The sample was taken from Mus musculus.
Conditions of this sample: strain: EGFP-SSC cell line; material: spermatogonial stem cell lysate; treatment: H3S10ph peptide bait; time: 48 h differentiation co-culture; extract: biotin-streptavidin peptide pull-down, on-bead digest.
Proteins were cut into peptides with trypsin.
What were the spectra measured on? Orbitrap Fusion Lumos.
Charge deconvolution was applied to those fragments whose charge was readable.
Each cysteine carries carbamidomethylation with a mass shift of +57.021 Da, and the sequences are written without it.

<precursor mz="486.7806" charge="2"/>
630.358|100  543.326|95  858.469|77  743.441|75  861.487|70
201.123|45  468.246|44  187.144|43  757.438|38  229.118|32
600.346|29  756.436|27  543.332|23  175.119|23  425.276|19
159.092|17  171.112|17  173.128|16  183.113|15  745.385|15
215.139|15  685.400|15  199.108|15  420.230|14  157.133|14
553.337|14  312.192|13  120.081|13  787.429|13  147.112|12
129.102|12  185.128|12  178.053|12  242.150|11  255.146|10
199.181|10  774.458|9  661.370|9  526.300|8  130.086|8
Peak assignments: 630.358 (y6) | 543.326 (y5) | 858.469 (y8) | 743.441 (y7) | 201.123 (a2) | 229.118 (b2) | 175.119 (y1) | 157.133 (int. AL-CO) | 185.128 (int. AL) | 526.300 (y5-NH3)
Candidate: IDISPSALR at M+1 - high, 90% or ITQLPCLK - very low, 5%
More than one peptide fits the precursor and some of the fragments.
Mods: none | Molecular formula: C42H74N12O14 | Explained intensity: 45% | Precursor neutral mass: 971.547 Da (M+1 peak) | Order not shown by the fragments: P5-L8